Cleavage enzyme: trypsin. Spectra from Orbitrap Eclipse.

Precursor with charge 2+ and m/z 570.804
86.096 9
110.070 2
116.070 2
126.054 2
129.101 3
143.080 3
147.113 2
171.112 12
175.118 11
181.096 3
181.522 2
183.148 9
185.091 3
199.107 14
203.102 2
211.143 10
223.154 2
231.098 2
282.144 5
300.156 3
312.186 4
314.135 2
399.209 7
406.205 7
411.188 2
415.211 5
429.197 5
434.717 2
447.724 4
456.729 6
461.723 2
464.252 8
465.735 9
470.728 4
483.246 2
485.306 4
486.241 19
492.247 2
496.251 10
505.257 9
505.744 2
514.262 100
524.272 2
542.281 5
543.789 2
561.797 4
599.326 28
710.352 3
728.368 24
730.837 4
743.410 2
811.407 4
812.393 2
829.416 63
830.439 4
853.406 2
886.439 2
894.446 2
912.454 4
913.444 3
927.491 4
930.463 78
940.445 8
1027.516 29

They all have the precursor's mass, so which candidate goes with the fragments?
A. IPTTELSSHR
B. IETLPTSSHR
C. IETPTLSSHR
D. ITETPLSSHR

A, which is IPTTELSSHR.

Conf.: 99%
Assignments: 86.096 = L/I immonium, 110.070 = H immonium, 171.112 = int PT-CO, 175.118 = y1, 181.096 = int PT-H2O, 183.148 = a2, 185.091 = int TT-H2O, 199.107 = int PT, 203.102 = int TT, 211.143 = b2, 231.098 = int TE, 282.144 = int PTT-H2O, 300.156 = int PTT, 399.209 = y3, 406.205 = y7-H2O^2+, 415.211 = y7^2+, 429.197 = int PTTE, 456.729 = y8-H2O^2+, 465.735 = y8^2+, 486.241 = y4, 505.257 = y9-H2O^2+, 505.744 = y9-NH3^2+, 514.262 = y9^2+, 524.272 = b5-H2O, 542.281 = b5, 561.797 = precursor-H2O^2+, 599.326 = y5, 710.352 = y6-H2O, 728.368 = y6, 812.393 = y7-NH3, 912.454 = y8-H2O, 913.444 = y8-NH3, 930.463 = y8, 1027.516 = y9